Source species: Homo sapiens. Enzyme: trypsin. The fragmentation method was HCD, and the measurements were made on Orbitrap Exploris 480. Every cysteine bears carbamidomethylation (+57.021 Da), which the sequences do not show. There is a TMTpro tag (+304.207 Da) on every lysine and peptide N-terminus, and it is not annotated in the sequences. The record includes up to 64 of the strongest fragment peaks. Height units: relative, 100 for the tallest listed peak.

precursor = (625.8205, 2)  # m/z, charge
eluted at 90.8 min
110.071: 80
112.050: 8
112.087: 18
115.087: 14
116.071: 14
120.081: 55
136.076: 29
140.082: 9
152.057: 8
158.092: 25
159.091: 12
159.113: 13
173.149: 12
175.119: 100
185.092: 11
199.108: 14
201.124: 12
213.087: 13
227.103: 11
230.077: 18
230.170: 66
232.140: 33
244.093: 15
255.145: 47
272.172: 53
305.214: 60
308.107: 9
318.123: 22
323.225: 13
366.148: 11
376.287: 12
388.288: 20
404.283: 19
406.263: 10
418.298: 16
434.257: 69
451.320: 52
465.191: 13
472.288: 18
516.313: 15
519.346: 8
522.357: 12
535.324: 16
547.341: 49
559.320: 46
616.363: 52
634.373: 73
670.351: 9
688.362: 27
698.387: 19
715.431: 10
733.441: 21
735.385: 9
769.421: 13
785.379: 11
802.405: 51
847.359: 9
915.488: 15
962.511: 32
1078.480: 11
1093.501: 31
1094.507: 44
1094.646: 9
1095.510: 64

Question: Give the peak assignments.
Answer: y(1) 175.12; y(6) 847.36; b(1) 404.28; b(2) 535.32; b(3) 698.39; b(4) 769.42; y(1)-NH3 158.09; y(2)-NH3 318.12; y(3)-NH3 465.19; a(1) 376.29; imm R-NH3 112.09; imm F 120.08; imm Y 136.08; intact tag 305.21

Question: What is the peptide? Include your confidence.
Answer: VMYAFCR
Certainty: 95%

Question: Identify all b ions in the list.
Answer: b1, b2, b3 and b4.